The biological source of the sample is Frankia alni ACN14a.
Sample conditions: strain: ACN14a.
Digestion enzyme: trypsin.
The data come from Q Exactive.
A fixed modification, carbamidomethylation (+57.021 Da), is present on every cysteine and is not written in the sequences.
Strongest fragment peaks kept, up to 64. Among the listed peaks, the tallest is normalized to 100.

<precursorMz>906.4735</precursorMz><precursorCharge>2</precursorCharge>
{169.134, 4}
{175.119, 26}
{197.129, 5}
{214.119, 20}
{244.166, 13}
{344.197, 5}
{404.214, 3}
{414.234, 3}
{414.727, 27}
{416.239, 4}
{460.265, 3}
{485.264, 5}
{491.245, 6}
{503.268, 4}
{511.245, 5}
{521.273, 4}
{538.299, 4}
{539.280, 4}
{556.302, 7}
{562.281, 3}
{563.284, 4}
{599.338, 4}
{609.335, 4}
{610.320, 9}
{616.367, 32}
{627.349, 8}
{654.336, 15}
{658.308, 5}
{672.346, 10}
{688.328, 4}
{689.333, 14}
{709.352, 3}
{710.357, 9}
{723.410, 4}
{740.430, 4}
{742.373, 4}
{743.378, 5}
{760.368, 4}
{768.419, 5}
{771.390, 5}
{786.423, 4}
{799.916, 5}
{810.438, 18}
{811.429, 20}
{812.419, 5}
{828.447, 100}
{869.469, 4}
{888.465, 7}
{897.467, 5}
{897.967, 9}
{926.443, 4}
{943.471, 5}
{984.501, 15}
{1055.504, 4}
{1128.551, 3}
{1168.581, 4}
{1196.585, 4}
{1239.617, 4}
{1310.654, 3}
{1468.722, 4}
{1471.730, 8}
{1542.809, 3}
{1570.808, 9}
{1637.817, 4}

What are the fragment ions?
y(1)	175.12
y(4)	616.37
y(6)	828.45
y(7)	943.47
y(13)^2+	743.38
y(14)^2+	799.92
b(2)	214.12
b(5)	485.26
b(6)	556.30
b(7)	627.35
b(8)	740.43
b(9)	869.47
b(10)	984.50
b(12)	1196.59
b(15)	1637.82
y(4)-NH3	599.34
y(6)-H2O	810.44
y(6)-NH3	811.43
y(7)-NH3	926.44
y(8)-NH3	1055.50
y(9)-NH3	1168.58
y(10)-NH3	1239.62
y(11)-NH3	1310.65
y(13)-NH3	1468.72
b(6)-H2O	538.30
b(6)-NH3	539.28
b(7)-H2O	609.34
b(7)-NH3	610.32
b(8)-NH3	723.41
precursor-H2O^2+	897.47
precursor-NH3^2+	897.97
int(PDWVR)	654.34

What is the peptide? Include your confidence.
#1 VNIGTAALEDPDWVRR - confident

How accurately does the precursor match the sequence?
Theoretical m/z 906.4736; mass error -0.1 ppm.